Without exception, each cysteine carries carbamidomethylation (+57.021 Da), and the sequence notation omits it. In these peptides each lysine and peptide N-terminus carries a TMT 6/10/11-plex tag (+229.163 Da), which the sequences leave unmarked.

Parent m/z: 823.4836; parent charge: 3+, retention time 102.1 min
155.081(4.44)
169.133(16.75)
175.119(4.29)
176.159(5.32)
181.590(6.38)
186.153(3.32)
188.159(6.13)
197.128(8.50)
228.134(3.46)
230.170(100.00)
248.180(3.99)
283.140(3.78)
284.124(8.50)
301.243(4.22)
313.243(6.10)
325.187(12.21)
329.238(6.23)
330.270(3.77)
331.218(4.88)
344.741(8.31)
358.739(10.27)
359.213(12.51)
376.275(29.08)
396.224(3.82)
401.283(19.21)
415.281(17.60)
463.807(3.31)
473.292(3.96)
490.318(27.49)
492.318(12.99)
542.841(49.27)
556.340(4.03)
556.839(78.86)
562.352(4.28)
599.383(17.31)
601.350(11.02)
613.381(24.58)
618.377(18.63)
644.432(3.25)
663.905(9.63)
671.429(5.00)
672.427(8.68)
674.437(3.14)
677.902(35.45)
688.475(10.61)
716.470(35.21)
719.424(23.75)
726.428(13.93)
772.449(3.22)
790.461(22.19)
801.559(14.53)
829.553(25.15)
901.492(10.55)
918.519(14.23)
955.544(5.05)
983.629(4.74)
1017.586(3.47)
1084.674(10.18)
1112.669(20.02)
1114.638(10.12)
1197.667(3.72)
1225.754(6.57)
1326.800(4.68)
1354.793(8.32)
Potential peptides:
1) EKLPGELEPVQATQNK (prob. 0.99)
PTMs: only the fixed ones | Intensity explained: 78% | Backbone bonds with an ion: 15 of 15 | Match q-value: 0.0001 | Source protein: Eukaryotic translation initiation factor 3 subunit G (EIF3G, A0A8D0WAP2) | Species: Sus scrofa | Neutral mass: 2467.429 Da
Assigned peaks:
- 230.170: tag ion
- 556.839: b6^2
- 677.902: b8^2
- 716.470: b2
- 376.275: y1
- 490.318: y2
- 829.553: b3
- 613.381: b7^2
- 719.424: y4
- 790.461: y5
- 1112.669: b6
- 618.377: y3
- 415.281: b3^2
- 169.133: internal PV-28
- 801.559: a3
- 918.519: y6
- 726.428: b9^2
- 492.318: b5^2
- 359.213: b1
- 325.187: internal PVQ
- 601.350: y3-17
- 688.475: a2
- 901.492: y6-17
- 358.739: b2^2
- 1084.674: a6
- 1114.638: y8
- 197.128: internal PV
- 284.124: internal PGE
- 1354.793: b8
- 1225.754: b7
- 331.218: a1
- 983.629: b5
- 1326.800: a8
- 155.081: internal PG
- 473.292: y2-17
- 396.224: internal PVQA
- 1017.586: y7
- 228.134: internal VQ
- 463.807: b4^2
- 772.449: y5-18

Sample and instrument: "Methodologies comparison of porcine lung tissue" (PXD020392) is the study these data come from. Sample from Sus scrofa domesticus. Conditions of this sample: material: lung tissue; tmt mix: control and hydrogen sulfide inhalation lung samples; fraction: fraction 4. Enzyme used for proteolysis: trypsin. Mass spectrometer Orbitrap Fusion Lumos, fragmentation HCD.